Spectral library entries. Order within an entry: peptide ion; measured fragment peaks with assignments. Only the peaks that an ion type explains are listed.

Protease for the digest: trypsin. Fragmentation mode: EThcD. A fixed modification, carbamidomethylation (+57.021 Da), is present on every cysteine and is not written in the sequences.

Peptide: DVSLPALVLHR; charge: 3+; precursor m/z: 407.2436
187.108,30.15 [a(2)]
215.102,24.57 [b(2)]
302.134,1.90 [b(3)]
319.161,1.16 [c(3)]
397.209,1.20 [b(4)-H2O]
401.240,6.52 [precursor-H2O 3+]
403.256,17.29 [y(7) 2+]
415.219,1.56 [b(4)]
451.788,1.71 [z(8) 2+]
459.798,4.39 [y(8) 2+]
495.304,5.83 [z(9) 2+]
503.314,100.00 [y(9) 2+]
508.311,1.41 [z(4)]
524.330,1.32 [y(4)]
529.298,2.64 [c(5)]
544.839,1.98 [z(10) 2+]
621.395,7.71 [z(5)]
637.413,1.68 [y(5)]
692.432,4.21 [z(6)]
713.418,1.69 [c(7)]
805.503,2.22 [y(7)]
812.486,3.09 [c(8)]
902.568,5.03 [z(8)]
925.571,3.81 [c(9)]
990.607,1.65 [z(9)+H]
1062.629,13.35 [c(10)]
Probability: 99%

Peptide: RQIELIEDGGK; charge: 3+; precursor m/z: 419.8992
264.151,37.37 [b(4) 2+]
377.235,32.08 [b(6) 2+]
489.207,27.50 [z(5)]
505.226,100.00 [y(5)]
527.294,50.93 [b(4)]
544.321,23.73 [c(4)]
640.379,57.60 [b(5)]
731.393,37.88 [y(7)]
770.491,28.88 [c(6)]
899.533,38.19 [c(7)]
1014.558,31.37 [c(8)]
1071.579,29.75 [c(9)]
1086.567,28.77 [z(10)+H]
1128.602,36.87 [c(10)]
Probability: 99%